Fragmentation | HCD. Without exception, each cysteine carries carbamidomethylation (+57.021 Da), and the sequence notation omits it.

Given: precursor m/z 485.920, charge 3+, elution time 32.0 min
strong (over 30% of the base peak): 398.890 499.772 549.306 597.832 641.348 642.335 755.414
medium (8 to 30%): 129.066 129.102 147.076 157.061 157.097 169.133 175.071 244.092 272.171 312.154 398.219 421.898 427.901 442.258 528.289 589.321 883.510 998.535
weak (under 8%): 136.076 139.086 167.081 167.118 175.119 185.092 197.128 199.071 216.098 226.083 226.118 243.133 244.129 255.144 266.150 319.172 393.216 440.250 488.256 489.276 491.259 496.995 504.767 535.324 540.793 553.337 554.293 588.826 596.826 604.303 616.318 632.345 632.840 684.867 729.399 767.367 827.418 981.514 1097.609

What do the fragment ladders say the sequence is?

The neutral mass of the precursor (m/z 485.920, 3+) is 1454.738 Da.

y ladder as read from the C-terminus, with water plus a proton (19.018) as the base:
y1 175.119: +156.101 = R
y2 272.171: +97.052 = P
y4 528.289: +256.118 = a gap consistent with Q + Q
y5 642.335: +114.046 = N
y6 755.414: +113.079 = L/I
y7 883.510: +128.096 = K
y8 998.535: +115.025 = D
y9 1097.609: +99.074 = V
Whole peptide (MH+) minus the last y ion: 358.14 = residues left unassigned

Together the steps give [358.14]VDKLN[256.118]PR, with each open stretch written as its mass. L stands for leucine or isoleucine, which have the same mass.

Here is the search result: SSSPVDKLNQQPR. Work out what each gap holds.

358.14 = SSSP (calculated 358.149)
256.118 = QQ (calculated 256.117)
The peptide's calculated mass is 1454.748 Da.

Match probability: 90%
Peak assignments: y1 (175.119) | y2 (272.171) | y4 (528.289) | y5 (642.335) | y6 (755.414) | y7 (883.510) | y7^2 (442.258) | y8 (998.535) | y8^2 (499.772) | y9 (1097.609) | y9^2 (549.306) | y10^2 (597.832) | y10^3 (398.890) | y11^2 (641.348) | y11^3 (427.901) | y12^2 (684.867) | b2 (175.071) | y2-NH3 (255.144) | y8-NH3 (981.514) | y8-NH3^2 (491.259) | y9-NH3^2 (540.793) | y10-H2O^2 (588.826) | y10-NH3^2 (589.321) | y11-H2O^2 (632.345) | y11-NH3^2 (632.840) | b2-H2O (157.061) | b3-H2O (244.092) | a2 (147.076) | int. SP-CO (157.097) | int. SP-H2O (167.081) | int. PV-CO (169.133) | int. SP (185.092) | int. PV (197.128) | int. QP (226.118) | int. DK (244.129) | int. PVD (312.154) | int. PVDK (440.250) | int. PVDKL (553.337)